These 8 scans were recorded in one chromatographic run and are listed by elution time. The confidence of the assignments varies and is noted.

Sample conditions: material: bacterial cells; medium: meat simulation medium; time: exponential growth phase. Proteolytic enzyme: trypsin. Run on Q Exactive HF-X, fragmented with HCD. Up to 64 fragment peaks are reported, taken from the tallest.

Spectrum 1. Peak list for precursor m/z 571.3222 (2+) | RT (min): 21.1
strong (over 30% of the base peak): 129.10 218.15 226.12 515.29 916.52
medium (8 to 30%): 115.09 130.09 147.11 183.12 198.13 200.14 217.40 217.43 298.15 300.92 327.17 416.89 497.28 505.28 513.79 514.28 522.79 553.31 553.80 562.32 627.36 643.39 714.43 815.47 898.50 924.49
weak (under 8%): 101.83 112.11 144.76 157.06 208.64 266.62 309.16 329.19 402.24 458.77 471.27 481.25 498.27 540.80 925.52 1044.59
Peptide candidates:
  PQTTAKPAEAK - 99%
Assigned peaks: 129.10 = y1-H2O; 130.09 = y1-NH3; 147.11 = y1; 198.13 = a2; 200.14 = y2-H2O; 218.15 = y2; 226.12 = b2; 298.15 = internal PAE; 309.16 = b3-H2O; 327.17 = b3; 329.19 = y3-H2O; 402.24 = internal TTAK; 458.77 = y9++; 481.25 = b5-H2O; 497.28 = y5-H2O; 498.27 = b10++; 513.79 = y10-H2O++; 514.28 = y10-NH3++; 515.29 = y5; 522.79 = y10++; 562.32 = precursor-H2O++; 627.36 = b6; 643.39 = y6; 714.43 = y7; 815.47 = y8; 916.52 = y9; 924.49 = b9

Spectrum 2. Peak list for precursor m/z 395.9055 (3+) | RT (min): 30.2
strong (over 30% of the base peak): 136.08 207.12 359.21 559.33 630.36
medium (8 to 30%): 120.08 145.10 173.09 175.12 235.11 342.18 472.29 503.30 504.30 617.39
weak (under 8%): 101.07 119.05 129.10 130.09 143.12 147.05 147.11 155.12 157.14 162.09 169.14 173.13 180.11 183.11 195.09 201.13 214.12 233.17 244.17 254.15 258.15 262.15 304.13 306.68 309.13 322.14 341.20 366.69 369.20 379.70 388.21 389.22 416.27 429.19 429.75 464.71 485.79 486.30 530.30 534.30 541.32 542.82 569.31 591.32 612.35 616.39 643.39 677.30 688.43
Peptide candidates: unassigned

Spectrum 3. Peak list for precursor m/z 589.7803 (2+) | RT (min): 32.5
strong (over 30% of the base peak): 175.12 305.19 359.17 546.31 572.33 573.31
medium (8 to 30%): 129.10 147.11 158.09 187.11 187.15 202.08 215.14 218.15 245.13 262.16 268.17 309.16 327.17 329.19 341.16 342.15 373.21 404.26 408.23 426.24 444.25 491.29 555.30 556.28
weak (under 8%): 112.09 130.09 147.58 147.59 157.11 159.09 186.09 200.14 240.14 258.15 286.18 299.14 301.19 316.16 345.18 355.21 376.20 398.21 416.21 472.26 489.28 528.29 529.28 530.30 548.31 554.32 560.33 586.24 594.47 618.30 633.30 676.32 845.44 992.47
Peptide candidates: not identified

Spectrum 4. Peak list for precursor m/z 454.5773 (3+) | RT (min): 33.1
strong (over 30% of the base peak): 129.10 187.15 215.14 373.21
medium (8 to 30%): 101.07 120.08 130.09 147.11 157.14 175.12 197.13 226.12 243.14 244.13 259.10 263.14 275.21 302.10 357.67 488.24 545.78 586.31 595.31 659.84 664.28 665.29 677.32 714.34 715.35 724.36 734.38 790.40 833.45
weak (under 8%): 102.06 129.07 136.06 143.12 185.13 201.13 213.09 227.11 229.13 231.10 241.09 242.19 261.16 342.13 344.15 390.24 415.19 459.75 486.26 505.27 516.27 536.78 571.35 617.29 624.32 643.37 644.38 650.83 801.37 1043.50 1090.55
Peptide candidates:
  LADDLVTDQKDK picked at isotope +1 - 98%
Assigned peaks: 101.07 = Imm-Q; 129.10 = y1-H2O; 130.09 = y1-NH3; 147.11 = y1; 157.14 = a2; 185.13 = b2; 244.13 = y2-H2O; 373.21 = y3-NH3; 390.24 = y3; 415.19 = b4; 624.32 = y11++; 734.38 = y6; 833.45 = y7

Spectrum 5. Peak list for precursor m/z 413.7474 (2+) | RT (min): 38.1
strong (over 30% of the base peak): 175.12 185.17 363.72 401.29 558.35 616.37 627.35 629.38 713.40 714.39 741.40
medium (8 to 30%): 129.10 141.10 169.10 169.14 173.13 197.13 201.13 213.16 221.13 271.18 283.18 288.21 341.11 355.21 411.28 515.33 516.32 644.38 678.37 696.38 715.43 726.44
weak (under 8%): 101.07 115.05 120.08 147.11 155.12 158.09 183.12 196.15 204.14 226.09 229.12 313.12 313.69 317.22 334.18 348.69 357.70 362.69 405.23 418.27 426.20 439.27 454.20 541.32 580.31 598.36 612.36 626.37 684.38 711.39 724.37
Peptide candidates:
  IS[Dehydrated]QDILR - 90%
Assigned peaks: 101.07 = Imm-Q; 155.12 = a2; 158.09 = y1-NH3; 175.12 = y1; 183.12 = b2; 271.18 = y2-NH3; 283.18 = a3; 288.21 = y2; 313.12 = internal S[Dehydrated]QD; 313.69 = y5-H2O++; 348.69 = y6-NH3++; 401.29 = y3; 405.23 = precursor-NH3++; 426.20 = b4; 516.32 = y4; 626.37 = y5-H2O; 627.35 = y5-NH3; 644.38 = y5; 696.38 = y6-NH3; 713.40 = y6

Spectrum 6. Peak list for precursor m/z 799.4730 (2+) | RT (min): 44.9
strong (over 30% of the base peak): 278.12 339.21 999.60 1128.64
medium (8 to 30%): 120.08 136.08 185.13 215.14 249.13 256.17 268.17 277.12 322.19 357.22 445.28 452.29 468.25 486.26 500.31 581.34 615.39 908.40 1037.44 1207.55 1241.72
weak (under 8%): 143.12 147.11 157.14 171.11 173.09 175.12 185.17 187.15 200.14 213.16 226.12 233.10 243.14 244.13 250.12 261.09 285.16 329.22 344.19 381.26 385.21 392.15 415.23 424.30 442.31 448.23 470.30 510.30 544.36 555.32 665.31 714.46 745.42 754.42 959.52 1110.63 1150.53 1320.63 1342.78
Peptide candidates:
  LAATIEP[Oxidation]TAVAVQAVK - 70%
  other - 30%
Assigned peaks: 143.12 = internal AV-CO; 147.11 = y1; 157.14 = a2; 171.11 = internal AV; 173.09 = internal AT; 185.13 = b2; 187.15 = internal TI-CO; 215.14 = internal TI; 226.12 = internal AAT-H2O; 243.14 = internal IE; 244.13 = internal AAT; 256.17 = b3; 329.22 = a4; 339.21 = b4-H2O; 344.19 = internal TIE; 357.22 = b4; 385.21 = internal P[Oxidation]TAV; 415.23 = internal ATIE; 442.31 = a5; 445.28 = y4; 452.29 = b5-H2O; 470.30 = b5; 500.31 = y10++; 544.36 = y5; 555.32 = internal P[Oxidation]TAVAV; 581.34 = b6-H2O; 615.39 = y6; 714.46 = y7; 999.60 = y10; 1110.63 = y11-H2O; 1128.64 = y11; 1241.72 = y12; 1342.78 = y13

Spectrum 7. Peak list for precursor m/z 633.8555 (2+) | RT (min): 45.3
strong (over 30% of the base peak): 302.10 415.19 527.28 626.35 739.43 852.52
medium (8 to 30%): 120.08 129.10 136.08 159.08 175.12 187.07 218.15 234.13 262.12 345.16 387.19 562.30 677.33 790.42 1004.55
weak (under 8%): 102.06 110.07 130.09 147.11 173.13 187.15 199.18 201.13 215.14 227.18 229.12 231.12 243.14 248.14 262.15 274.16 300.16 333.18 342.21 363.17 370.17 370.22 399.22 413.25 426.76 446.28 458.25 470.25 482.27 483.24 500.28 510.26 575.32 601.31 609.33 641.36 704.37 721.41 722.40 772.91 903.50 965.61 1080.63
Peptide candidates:
  DADLIIVGAHSR - 99%
Assigned peaks: 110.07 = Imm-H; 159.08 = a2; 175.12 = y1; 187.07 = b2; 199.18 = internal LI-CO; 201.13 = internal DL-CO; 227.18 = internal LI; 229.12 = internal DL; 262.15 = y2; 300.16 = internal ADL; 302.10 = b3; 342.21 = internal DLI; 370.22 = y7++; 387.19 = a4; 399.22 = y3; 413.25 = internal ADLI; 415.19 = b4; 426.76 = y8++; 470.25 = y4; 527.28 = y5; 626.35 = y6; 641.36 = b6; 722.40 = y7-NH3; 739.43 = y7; 852.52 = y8; 965.61 = y9; 1080.63 = y10

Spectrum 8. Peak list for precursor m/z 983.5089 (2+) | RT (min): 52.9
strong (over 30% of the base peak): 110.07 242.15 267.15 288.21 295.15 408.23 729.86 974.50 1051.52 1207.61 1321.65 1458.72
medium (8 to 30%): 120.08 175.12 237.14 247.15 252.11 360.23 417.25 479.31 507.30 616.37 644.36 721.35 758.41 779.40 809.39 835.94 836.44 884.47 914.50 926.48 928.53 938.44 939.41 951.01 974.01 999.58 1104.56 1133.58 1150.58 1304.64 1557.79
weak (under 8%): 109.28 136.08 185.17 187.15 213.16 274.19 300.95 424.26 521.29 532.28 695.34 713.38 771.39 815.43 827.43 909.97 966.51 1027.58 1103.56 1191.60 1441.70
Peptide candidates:
  FFLVHNGVIENYDELR picked at isotope +1 - 99%
Assigned peaks: 110.07 = Imm-H; 120.08 = Imm-F; 136.08 = Imm-Y; 175.12 = y1; 185.17 = internal LV-CO; 213.16 = internal LV; 237.14 = internal VH; 252.11 = internal HN; 267.15 = a2; 288.21 = y2; 295.15 = b2; 360.23 = internal FLV; 408.23 = b3; 417.25 = y3; 479.31 = a4; 507.30 = b4; 532.28 = y4; 616.37 = a5; 644.36 = b5; 695.34 = y5; 721.35 = y12-NH3++; 729.86 = y12++; 758.41 = b6; 779.40 = y13++; 809.39 = y6; 815.43 = b7; 835.94 = y14++; 836.44 = y14++ iso1; 914.50 = b8; 938.44 = y7; 974.01 = precursor-H2O++; 974.50 = precursor-NH3++; 1027.58 = b9; 1051.52 = y8; 1150.58 = y9; 1207.61 = y10; 1304.64 = y11-NH3; 1321.65 = y11; 1441.70 = y12-NH3; 1458.72 = y12; 1557.79 = y13